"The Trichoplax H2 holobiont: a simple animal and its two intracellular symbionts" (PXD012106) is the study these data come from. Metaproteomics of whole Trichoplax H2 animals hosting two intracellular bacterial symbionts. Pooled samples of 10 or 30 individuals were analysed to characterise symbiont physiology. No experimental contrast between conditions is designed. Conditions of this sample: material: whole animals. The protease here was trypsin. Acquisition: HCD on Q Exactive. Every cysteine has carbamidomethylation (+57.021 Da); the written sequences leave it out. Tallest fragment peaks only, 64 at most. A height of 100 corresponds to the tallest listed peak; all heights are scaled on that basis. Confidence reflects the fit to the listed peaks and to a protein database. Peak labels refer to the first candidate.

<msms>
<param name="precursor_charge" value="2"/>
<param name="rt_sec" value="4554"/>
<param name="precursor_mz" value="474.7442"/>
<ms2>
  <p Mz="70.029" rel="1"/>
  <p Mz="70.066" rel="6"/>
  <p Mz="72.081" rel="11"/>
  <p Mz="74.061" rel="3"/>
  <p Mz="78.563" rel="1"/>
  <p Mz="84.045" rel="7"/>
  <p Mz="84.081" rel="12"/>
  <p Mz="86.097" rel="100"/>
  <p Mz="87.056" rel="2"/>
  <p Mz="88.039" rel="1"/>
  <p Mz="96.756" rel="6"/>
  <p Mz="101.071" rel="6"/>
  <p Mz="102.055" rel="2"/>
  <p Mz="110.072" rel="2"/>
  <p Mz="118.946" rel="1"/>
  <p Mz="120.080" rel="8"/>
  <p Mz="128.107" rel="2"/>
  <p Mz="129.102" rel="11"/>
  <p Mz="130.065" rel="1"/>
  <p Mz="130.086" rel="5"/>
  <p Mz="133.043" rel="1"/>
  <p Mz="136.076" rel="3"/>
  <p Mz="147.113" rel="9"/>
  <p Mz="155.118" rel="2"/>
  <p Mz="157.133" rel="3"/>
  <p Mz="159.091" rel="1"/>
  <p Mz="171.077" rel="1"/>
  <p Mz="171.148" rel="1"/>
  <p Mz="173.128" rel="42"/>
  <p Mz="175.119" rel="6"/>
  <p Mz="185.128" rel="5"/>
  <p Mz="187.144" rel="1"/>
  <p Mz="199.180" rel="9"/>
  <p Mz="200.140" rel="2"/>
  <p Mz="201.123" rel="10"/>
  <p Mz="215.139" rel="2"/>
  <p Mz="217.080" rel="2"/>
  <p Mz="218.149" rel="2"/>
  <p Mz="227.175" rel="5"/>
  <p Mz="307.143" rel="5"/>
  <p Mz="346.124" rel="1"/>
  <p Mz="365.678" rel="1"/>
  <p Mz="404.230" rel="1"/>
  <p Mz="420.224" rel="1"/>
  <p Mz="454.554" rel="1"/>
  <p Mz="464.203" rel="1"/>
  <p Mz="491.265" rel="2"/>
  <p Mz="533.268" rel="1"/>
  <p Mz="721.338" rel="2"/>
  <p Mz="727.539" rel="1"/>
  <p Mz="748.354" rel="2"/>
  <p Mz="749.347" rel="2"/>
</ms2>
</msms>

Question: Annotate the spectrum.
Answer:
147.113 → y1+
307.143 → y2+
420.224 → y3+
491.265 → y4+
201.123 → b2+
129.102 → y1-H2O+
130.086 → y1-NH3+
365.678 → y6-H2O++
173.128 → a2+
157.133 → int AL-CO
185.128 → int AL
84.045 → imm E-H2O
84.081 → imm K-NH3
86.097 → imm L/I
101.071 → imm Q
102.055 → imm E
133.043 → imm C(cam)

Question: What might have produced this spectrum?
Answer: {"SIQEALCK": "high, 99%"}

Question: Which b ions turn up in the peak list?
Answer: b2.

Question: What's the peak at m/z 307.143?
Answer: mz=307.143; ion=y2+; description=the last 2 residues (CK), charge 1+